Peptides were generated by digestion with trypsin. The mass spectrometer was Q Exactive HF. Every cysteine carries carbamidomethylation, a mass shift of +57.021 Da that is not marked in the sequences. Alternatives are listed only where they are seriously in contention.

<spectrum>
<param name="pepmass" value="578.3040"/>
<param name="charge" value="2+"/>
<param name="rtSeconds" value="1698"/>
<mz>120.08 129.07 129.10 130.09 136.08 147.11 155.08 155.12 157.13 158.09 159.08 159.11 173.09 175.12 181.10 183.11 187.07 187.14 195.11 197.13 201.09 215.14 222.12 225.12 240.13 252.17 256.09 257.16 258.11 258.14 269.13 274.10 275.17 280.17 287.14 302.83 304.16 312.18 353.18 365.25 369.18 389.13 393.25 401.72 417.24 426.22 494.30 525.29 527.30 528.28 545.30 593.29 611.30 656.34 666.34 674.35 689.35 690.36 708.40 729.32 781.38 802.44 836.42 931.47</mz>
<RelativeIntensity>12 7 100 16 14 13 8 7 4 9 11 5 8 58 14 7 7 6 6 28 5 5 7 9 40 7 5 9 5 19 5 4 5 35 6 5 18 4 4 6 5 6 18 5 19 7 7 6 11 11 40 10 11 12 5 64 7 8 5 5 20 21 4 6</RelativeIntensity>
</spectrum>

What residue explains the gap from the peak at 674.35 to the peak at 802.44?
Gap 128.09: lysine (K), residue mass 128.09.

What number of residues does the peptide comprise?
The peptide is 9 residues long.

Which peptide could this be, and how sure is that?
(pyro)-QLEKEQIER, secure

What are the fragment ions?
175.12 y1
304.16 y2
417.24 y3
545.30 y4
674.35 y5
802.44 y6
401.72 y6²⁺
225.12 b2
611.30 b5
158.09 y1-NH3
287.14 y2-NH3
527.30 y4-H2O
528.28 y4-NH3
656.34 y5-H2O
593.29 b5-H2O
197.13 a2

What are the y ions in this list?
y1, y2, y3, y4, y5 and y6.

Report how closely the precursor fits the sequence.
+0.3 ppm, based on a calculated m/z of 578.3039.

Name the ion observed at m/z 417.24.
At m/z 417.24 the ion is y3, which denotes the last 3 residues (IER), charge 1+.

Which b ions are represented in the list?
b2 and b5.